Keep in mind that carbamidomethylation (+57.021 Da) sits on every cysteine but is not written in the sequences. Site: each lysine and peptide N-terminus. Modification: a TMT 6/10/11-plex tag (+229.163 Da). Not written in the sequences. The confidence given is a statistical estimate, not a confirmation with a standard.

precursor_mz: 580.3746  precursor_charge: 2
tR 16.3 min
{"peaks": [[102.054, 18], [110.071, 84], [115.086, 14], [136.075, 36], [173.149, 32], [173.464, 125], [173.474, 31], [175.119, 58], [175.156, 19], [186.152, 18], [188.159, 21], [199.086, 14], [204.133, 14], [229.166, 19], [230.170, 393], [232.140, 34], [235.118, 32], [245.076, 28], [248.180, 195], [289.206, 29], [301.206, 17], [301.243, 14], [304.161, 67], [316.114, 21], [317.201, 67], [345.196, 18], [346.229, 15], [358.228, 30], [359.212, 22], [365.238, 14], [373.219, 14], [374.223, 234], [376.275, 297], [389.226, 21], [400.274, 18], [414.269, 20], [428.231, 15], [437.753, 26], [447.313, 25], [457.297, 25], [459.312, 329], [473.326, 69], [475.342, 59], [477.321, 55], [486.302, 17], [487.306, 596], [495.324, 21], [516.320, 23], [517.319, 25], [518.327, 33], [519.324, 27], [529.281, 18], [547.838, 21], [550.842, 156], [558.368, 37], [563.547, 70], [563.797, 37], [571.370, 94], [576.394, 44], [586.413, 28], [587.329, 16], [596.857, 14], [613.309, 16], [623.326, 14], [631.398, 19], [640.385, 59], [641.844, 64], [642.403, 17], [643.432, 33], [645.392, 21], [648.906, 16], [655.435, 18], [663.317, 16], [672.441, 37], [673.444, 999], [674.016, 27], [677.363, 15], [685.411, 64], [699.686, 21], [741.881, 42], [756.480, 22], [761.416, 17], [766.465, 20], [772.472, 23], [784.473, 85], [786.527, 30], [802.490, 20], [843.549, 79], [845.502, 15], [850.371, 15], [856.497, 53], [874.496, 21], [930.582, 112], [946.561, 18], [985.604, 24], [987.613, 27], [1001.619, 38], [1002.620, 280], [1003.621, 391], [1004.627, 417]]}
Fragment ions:
376.275: y1
475.342: y2
576.394: y3
673.444: y4
786.527: y5
843.549: y6
317.201: b1
374.223: b2
487.306: b3
685.411: b5
784.473: b6
655.435: y4-H2O
766.465: b6-H2O
289.206: a1
346.229: a2
459.312: a3
756.480: a6
571.370: precursor-H2O²⁺
230.170: cleaved tag
Assignment: SGIPTVK
How sure: firm
Calculated mass: 1158.7378 Da; Intensity explained: 48%; Backbone bonds with an ion: 6 of 6; Protein: Rhamnogalacturonate lyase (CTHT_0046480, G0S9N0); Location: 260-266; Order not shown by the fragments: none

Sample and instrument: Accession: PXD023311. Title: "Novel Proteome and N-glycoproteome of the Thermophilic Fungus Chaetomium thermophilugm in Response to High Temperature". Origin (species): Thermochaetoides thermophila. Experimental condition: strain: CGMCC 3.17990; material: mycelium; medium: CCM medium; time: 3 days growth; temperature: 30, 50 and 55 °C mixed in one TMT set; fraction: 1. Peptides were generated by digestion with trypsin. Mass spectrometer Q Exactive Plus, fragmentation HCD.